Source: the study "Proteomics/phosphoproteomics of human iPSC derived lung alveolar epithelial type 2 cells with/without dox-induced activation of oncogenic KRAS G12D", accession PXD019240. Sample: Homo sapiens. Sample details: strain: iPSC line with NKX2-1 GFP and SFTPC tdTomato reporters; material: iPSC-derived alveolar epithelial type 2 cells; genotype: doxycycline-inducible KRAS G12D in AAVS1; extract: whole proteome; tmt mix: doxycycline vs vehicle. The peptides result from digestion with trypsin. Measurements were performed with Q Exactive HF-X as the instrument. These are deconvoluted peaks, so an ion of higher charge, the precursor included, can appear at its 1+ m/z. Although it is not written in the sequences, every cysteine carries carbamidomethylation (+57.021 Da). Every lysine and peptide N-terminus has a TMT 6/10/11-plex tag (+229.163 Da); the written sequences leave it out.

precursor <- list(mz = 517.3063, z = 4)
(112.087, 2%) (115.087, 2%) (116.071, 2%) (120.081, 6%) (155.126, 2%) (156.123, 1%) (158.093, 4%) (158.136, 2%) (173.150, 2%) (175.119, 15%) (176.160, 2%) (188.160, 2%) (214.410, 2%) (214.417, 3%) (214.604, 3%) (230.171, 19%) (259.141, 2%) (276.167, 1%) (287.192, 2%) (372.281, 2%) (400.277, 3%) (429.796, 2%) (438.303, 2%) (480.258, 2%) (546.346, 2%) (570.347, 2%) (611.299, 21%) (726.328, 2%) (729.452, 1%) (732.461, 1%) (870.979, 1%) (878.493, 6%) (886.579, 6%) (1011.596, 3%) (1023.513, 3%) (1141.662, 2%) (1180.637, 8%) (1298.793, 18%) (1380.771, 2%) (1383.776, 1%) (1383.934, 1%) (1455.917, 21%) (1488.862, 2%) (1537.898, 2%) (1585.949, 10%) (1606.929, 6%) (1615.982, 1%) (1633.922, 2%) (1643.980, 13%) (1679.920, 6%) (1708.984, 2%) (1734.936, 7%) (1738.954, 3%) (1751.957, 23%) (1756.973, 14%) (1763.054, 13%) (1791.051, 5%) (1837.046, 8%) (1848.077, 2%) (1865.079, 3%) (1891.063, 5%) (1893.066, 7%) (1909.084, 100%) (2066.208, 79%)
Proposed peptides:
#1 GLEKPKDMGFTR (prob. 0.99)
Mods: only the fixed ones; Formula: C84[13C]12H159N20[15N]3O24S; Calculated mass: 2065.1963 Da; Backbone bonds with an ion: 10 of 11; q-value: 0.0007; From protein: Calcium uptake protein 1, mitochondrial (MICU1, Q9BPX6); Residues: 444-455; Measured neutral mass: 2065.196 Da
Annotation:
p	2066.208
y5	611.299
b7	1455.917
intact tag	230.171
y1	175.119
a10	1763.054
b9	1643.980
y8	1180.637
b4	886.579
imm F	120.081
b10	1791.051
y1-NH3	158.093
b2	400.277
y4	480.258
imm R-NH3	112.087
y2-NH3	259.141
y9	1537.898
internal PKD	570.347
b1	287.192
a2	372.281
y6	726.328
a9	1615.982
y2	276.167